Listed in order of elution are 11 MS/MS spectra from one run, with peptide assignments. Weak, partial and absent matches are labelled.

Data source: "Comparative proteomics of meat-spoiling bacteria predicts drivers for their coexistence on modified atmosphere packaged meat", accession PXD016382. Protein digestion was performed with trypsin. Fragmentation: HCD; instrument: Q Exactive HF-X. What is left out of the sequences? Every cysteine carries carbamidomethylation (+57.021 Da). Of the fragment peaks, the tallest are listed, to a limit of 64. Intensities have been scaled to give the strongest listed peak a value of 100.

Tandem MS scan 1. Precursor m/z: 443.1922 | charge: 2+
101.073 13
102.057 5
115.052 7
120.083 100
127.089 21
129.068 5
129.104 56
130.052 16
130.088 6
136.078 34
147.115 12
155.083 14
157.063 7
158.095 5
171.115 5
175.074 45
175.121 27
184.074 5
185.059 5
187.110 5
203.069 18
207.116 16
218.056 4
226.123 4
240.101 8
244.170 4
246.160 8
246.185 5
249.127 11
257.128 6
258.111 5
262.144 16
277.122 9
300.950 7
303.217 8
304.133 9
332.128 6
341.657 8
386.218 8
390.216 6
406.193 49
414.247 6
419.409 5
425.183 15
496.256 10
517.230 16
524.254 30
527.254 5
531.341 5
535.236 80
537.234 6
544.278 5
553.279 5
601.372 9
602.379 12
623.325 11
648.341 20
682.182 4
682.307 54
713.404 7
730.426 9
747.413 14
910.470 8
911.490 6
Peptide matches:
1. DSFECAR at M+1 (high)
Calculated mass: 883.3494 Da
Identified fragments:
| m/z | ion |
|---|---|
| 102.057 | E immonium |
| 120.083 | F immonium |
| 158.095 | y1-NH3 |
| 175.074 | a2 |
| 175.121 | y1 |
| 185.059 | b2-H2O |
| 203.069 | b2 |
| 246.160 | y2 |
| 249.127 | internal FE-CO |
| 277.122 | internal FE |
| 332.128 | b3-H2O |
| 341.657 | y5^2 |
| 406.193 | y3 |
| 517.230 | y4-H2O |
| 535.236 | y4 |
| 682.307 | y5 |

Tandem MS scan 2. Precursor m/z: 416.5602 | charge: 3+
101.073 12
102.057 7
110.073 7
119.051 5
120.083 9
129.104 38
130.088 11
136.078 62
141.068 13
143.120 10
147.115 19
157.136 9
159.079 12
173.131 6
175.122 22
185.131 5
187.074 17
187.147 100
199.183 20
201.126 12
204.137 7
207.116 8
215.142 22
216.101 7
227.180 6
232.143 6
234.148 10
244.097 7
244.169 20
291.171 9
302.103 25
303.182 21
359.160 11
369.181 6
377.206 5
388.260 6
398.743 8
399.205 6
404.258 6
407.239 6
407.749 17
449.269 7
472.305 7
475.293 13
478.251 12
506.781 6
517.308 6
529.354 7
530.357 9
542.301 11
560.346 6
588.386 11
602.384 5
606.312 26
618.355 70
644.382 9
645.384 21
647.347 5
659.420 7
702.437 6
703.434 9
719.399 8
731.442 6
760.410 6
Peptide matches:
1. YADTHVVNISK at M+1 (high)
Calculated mass: 1245.6354 Da
Identified fragments:
| m/z | ion |
|---|---|
| 110.073 | H immonium |
| 129.104 | y1-H2O |
| 130.088 | y1-NH3 |
| 136.078 | Y immonium |
| 147.115 | y1 |
| 207.116 | a2 |
| 234.148 | y2 |
| 398.743 | y7^2 |
| 449.269 | y8^2 |
| 506.781 | y9^2 |
| 542.301 | y10^2 |
| 560.346 | y5 |
| 659.420 | y6 |

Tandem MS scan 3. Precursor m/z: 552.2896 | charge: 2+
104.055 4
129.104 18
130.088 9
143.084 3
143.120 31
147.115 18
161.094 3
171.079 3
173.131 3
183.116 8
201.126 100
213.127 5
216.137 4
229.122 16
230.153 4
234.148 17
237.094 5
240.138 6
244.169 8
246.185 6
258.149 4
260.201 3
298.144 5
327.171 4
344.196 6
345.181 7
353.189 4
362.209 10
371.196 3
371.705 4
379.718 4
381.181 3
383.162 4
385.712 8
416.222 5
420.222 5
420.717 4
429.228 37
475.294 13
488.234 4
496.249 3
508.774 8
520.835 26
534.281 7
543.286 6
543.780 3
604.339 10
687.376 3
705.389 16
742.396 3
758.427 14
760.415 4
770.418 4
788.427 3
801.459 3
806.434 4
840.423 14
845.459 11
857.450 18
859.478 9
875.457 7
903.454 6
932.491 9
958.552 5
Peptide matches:
1. DLST(-h2o)TEIQSK (low)
2. DLS(-h2o)TTEIQSK (very low)
Identified fragments for the first candidate:
| m/z | ion |
|---|---|
| 129.104 | y1-H2O |
| 130.088 | y1-NH3 |
| 143.084 | internal ST(-h2o)-CO |
| 147.115 | y1 |
| 171.079 | internal ST(-h2o) |
| 201.126 | a2 |
| 216.137 | y2-H2O |
| 229.122 | b2 |
| 234.148 | y2 |
| 298.144 | b3-H2O |
| 344.196 | y3-H2O |
| 345.181 | y3-NH3 |
| 353.189 | internal EIQ-H2O |
| 362.209 | y3 |
| 371.196 | internal EIQ |
| 381.181 | b4-H2O |
| 385.712 | y7-H2O^2 |
| 429.228 | y8-H2O^2 |
| 475.294 | y4 |
| 543.286 | precursor-H2O^2 |
| 543.780 | precursor-NH3^2 |
| 604.339 | y5 |
| 687.376 | y6-H2O |
| 705.389 | y6 |
| 770.418 | y7-H2O |
| 788.427 | y7 |
| 857.450 | y8-H2O |
| 875.457 | y8 |

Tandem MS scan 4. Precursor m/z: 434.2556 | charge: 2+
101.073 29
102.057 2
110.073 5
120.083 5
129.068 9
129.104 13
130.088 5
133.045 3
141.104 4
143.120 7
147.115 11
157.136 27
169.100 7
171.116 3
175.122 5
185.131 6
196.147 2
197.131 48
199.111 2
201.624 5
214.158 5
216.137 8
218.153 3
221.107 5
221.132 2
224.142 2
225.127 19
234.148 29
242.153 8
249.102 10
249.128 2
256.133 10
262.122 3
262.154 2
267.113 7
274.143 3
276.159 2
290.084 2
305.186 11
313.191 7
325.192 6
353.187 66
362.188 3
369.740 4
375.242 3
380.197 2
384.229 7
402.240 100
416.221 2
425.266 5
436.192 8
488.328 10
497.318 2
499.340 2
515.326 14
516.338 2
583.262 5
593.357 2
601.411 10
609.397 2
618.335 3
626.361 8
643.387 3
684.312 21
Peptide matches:
1. (pyro)-EIQIPASK (medium)
Identified fragments:
| m/z | ion |
|---|---|
| 101.073 | Q immonium |
| 102.057 | E immonium |
| 129.104 | y1-H2O |
| 130.088 | y1-NH3 |
| 141.104 | internal PA-CO |
| 147.115 | y1 |
| 169.100 | internal PA |
| 197.131 | a2 |
| 201.624 | y4^2 |
| 214.158 | internal IQ-CO |
| 216.137 | y2-H2O |
| 225.127 | b2 |
| 234.148 | y2 |
| 242.153 | internal IQ |
| 256.133 | internal PAS |
| 305.186 | y3 |
| 313.191 | y6-H2O^2 |
| 325.192 | a3 |
| 353.187 | b3 |
| 384.229 | y4-H2O |
| 402.240 | y4 |
| 497.318 | y5-H2O |
| 515.326 | y5 |
| 626.361 | y6-NH3 |
| 643.387 | y6 |

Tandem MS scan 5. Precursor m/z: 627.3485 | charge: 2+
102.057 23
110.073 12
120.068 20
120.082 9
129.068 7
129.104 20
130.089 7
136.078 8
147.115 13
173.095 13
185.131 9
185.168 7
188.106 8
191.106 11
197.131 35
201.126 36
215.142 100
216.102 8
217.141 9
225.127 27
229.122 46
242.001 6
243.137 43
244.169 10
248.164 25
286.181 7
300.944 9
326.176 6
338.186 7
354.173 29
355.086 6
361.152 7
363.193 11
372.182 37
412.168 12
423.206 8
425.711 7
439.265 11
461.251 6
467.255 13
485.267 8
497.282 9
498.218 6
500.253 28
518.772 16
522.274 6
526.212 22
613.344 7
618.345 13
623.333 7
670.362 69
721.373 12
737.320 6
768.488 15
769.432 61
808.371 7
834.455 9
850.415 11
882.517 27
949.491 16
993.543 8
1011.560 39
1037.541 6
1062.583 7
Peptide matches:
1. EIEIVGIHDTK (high)
Calculated mass: 1252.6663 Da
Identified fragments:
| m/z | ion |
|---|---|
| 102.057 | a1 |
| 110.073 | H immonium |
| 129.104 | y1-H2O |
| 130.089 | y1-NH3 |
| 147.115 | y1 |
| 215.142 | a2 |
| 225.127 | b2-H2O |
| 243.137 | b2 |
| 248.164 | y2 |
| 354.173 | b3-H2O |
| 363.193 | y3 |
| 372.182 | b3 |
| 423.206 | internal GIHD |
| 467.255 | b4-H2O |
| 485.267 | b4 |
| 497.282 | y9-H2O^2 |
| 500.253 | y4 |
| 613.344 | y5 |
| 618.345 | precursor-H2O^2 |
| 670.362 | y6 |
| 769.432 | y7 |
| 882.517 | y8 |
| 993.543 | y9-H2O |
| 1011.560 | y9 |

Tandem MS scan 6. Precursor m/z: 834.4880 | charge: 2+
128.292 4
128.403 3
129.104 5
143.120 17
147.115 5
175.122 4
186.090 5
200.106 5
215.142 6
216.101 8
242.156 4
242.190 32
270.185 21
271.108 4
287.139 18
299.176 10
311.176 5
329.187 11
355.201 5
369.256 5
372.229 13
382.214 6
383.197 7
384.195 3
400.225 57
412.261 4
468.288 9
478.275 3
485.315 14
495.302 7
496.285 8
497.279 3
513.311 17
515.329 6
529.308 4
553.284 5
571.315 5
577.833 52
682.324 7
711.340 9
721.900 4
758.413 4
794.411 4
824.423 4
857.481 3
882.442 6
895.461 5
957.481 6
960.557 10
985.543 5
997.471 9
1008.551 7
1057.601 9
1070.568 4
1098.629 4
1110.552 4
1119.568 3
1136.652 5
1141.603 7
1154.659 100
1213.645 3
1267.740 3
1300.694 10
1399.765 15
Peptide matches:
1. LTNALPPGATATDLALK at M+1 (fairly high)
Calculated mass: 1665.9301 Da
Identified fragments:
| m/z | ion |
|---|---|
| 129.104 | y1-H2O |
| 147.115 | y1 |
| 186.090 | internal NA |
| 215.142 | b2 |
| 216.101 | internal TN |
| 242.190 | y2-H2O |
| 287.139 | internal TNA |
| 299.176 | internal NAL |
| 311.176 | b3-H2O |
| 329.187 | b3 |
| 372.229 | a4 |
| 382.214 | b4-H2O |
| 383.197 | b4-NH3 |
| 400.225 | b4 |
| 485.315 | a5 |
| 495.302 | b5-H2O |
| 496.285 | b5-NH3 |
| 513.311 | b5 |
| 529.308 | y11^2 |
| 577.833 | y12^2 |
| 960.557 | y10 |
| 1057.601 | y11 |
| 1136.652 | y12-H2O |
| 1154.659 | y12 |
| 1267.740 | y13 |

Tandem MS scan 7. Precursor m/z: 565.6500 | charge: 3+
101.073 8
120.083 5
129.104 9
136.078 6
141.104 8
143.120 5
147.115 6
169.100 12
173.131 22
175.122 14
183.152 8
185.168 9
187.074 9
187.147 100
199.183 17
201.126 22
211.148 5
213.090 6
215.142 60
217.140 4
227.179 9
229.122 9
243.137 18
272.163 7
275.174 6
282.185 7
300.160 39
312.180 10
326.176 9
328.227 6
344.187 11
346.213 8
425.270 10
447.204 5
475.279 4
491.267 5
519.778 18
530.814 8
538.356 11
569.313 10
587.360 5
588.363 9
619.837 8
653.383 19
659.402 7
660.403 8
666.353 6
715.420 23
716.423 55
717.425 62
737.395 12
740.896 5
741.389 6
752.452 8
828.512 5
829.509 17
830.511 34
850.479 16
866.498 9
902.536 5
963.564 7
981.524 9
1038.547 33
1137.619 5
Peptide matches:
1. TLLETVGN(deam)NVDLLHR (fairly high)
Calculated mass: 1693.8999 Da
Identified fragments:
| m/z | ion |
|---|---|
| 175.122 | y1 |
| 187.147 | a2 |
| 215.142 | b2 |
| 312.180 | y2 |
| 326.176 | internal LET-H2O |
| 328.227 | b3 |
| 344.187 | internal LET |
| 425.270 | y3 |
| 491.267 | y8^2 |
| 519.778 | y9^2 |
| 538.356 | y4 |
| 569.313 | y10^2 |
| 619.837 | y11^2 |
| 653.383 | y5 |
| 740.896 | y13^2 |
| 752.452 | y6 |
| 866.498 | y7 |
| 981.524 | y8 |
| 1038.547 | y9 |
| 1137.619 | y10 |

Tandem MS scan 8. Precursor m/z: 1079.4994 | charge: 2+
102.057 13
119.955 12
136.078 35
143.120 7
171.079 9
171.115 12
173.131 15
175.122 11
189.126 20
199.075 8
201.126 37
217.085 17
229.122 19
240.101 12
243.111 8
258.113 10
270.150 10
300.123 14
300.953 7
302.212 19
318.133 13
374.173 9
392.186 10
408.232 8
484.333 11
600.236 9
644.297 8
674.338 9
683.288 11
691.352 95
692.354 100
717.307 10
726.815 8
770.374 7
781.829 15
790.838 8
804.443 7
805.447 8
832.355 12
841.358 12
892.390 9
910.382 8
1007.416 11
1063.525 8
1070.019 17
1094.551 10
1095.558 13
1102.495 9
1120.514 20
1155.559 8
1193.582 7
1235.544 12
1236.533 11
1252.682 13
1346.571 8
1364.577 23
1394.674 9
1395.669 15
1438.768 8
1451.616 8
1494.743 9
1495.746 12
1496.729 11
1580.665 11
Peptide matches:
1. EVYAEYHDIDESETSSLGL at M+1 (high)
Calculated mass: 2155.9433 Da
Identified fragments:
| m/z | ion |
|---|---|
| 102.057 | a1 |
| 136.078 | Y immonium |
| 171.115 | y2-H2O |
| 189.126 | y2 |
| 201.126 | a2 |
| 229.122 | b2 |
| 300.123 | internal SET-H2O |
| 302.212 | y3 |
| 318.133 | internal SET |
| 374.173 | b3-H2O |
| 392.186 | b3 |
| 717.307 | b12-H2O^2 |
| 781.829 | b13-H2O^2 |
| 790.838 | b13^2 |
| 832.355 | b14-H2O^2 |
| 841.358 | b14^2 |
| 892.390 | b7 |
| 1007.416 | b8 |
| 1102.495 | b9-H2O |
| 1120.514 | b9 |
| 1235.544 | b10 |
| 1346.571 | b11-H2O |
| 1364.577 | b11 |
| 1451.616 | b12 |
| 1580.665 | b13 |

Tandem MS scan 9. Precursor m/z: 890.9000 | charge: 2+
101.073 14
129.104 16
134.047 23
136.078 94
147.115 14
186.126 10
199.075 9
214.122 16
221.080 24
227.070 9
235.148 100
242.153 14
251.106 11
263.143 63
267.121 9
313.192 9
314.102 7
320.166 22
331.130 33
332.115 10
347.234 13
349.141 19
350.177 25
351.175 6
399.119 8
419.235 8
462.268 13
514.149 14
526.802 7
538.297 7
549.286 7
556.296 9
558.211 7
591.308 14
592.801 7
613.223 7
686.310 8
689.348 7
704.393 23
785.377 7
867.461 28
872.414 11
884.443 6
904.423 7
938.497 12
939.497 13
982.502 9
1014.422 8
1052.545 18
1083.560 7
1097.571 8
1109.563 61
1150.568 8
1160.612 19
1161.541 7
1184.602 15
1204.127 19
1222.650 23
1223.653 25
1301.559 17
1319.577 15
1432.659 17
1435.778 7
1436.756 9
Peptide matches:
1. EDGDDVFVHFSAIQSD (fairly high)
Calculated mass: 1779.7588 Da
Identified fragments:
| m/z | ion |
|---|---|
| 101.073 | Q immonium |
| 134.047 | y1 |
| 221.080 | y2 |
| 227.070 | b2-H2O |
| 331.130 | y3-H2O |
| 332.115 | y3-NH3 |
| 349.141 | y3 |
| 399.119 | b4-H2O |
| 514.149 | b5-H2O |
| 613.223 | b6-H2O |
| 904.423 | y8 |
| 1014.422 | b9 |
| 1150.568 | y10 |
| 1301.559 | b12-H2O |
| 1319.577 | b12 |
| 1432.659 | b13 |

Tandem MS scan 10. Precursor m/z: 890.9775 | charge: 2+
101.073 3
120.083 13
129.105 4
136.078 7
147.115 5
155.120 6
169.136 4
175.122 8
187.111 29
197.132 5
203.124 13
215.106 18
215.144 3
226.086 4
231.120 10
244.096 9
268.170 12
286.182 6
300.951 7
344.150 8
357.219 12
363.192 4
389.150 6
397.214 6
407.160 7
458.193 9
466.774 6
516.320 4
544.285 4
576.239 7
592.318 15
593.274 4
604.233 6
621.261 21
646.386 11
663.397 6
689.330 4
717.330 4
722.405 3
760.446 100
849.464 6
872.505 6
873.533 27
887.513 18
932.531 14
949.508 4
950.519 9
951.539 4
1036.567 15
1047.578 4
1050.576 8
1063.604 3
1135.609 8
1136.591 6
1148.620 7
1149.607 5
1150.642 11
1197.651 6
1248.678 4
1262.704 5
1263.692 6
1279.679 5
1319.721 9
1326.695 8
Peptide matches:
1. GGFQQAQITWFANALK at M+1 (fairly high)
Calculated mass: 1778.9104 Da
Identified fragments:
| m/z | ion |
|---|---|
| 101.073 | Q immonium |
| 120.083 | F immonium |
| 129.105 | y1-H2O |
| 147.115 | y1 |
| 516.320 | y5 |
| 849.464 | y7 |
| 950.519 | y8 |
| 1063.604 | y9 |
| 1262.704 | y11 |

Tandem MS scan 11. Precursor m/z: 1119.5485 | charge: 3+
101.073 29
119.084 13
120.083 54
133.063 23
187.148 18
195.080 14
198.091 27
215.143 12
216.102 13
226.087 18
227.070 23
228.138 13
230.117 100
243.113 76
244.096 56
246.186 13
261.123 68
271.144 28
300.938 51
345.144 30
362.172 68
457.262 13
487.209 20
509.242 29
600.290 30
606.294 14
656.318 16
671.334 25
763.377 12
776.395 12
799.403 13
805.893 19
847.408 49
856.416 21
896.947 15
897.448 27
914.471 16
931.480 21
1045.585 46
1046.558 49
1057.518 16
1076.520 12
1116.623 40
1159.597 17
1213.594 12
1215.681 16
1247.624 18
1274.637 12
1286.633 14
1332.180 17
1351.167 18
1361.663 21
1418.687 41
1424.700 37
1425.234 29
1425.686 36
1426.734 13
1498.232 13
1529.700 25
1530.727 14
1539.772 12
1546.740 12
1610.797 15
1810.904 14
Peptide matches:
1. GTGMSALAQILHDEGETVQGSDIDKFFFTQN (fairly high)
Calculated mass: 3355.5667 Da
Identified fragments:
| m/z | ion |
|---|---|
| 101.073 | Q immonium |
| 120.083 | F immonium |
| 133.063 | y1 |
| 198.091 | b3-H2O |
| 216.102 | b3 |
| 228.138 | internal VQ |
| 230.117 | internal TQ |
| 243.113 | y2-H2O |
| 244.096 | y2-NH3 |
| 261.123 | y2 |
| 345.144 | y3-NH3 |
| 362.172 | y3 |
| 487.209 | b6-H2O |
| 509.242 | y4 |
| 600.290 | b7-H2O |
| 656.318 | y5 |
| 671.334 | b8-H2O |
| 805.893 | b16^2 |
| 847.408 | b17-H2O^2 |
| 856.416 | b17^2 |
| 896.947 | b18-H2O^2 |
| 897.448 | b18-NH3^2 |
| 931.480 | y7 |
| 1159.597 | y9 |
| 1213.594 | b24^2 |
| 1274.637 | y10 |
| 1351.167 | b26^2 |
| 1361.663 | y11 |
| 1418.687 | y12 |
| 1424.700 | b14 |
| 1498.232 | b28^2 |
| 1529.700 | y13-NH3 |
| 1539.772 | b29-H2O^2 |
| 1546.740 | y13 |
| 1810.904 | b18 |